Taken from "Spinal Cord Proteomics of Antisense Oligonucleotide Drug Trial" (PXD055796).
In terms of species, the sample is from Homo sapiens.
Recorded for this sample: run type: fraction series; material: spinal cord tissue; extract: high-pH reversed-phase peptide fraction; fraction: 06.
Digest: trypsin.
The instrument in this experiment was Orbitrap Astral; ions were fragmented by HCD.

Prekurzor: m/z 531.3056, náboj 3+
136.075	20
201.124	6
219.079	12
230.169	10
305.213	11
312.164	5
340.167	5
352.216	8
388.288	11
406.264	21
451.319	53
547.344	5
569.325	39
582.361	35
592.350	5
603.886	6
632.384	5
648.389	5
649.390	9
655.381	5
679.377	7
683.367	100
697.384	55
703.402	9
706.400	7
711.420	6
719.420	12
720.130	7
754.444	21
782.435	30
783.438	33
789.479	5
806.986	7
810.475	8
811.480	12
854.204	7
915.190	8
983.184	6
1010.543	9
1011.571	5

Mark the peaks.
b3 (683.367); y3 (697.384); y1 (451.319); b2 (569.325); y2 (582.361); b4 (782.435); a4 (754.444); b1 (406.264); immonium Y (136.075); cleaved tag (305.213); b6 (1010.543); y4 (810.475); y3-H2O (679.377); a3 (655.381)

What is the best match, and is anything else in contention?
[TMTpro]-TYNVLDMK[TMTpro], high

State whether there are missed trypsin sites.
Missed cleavages: none.

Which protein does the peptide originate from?
Complement C4-A (C4A, P0C0L4), residues 1383 to 1390; it is shared, with other genes numbering 1.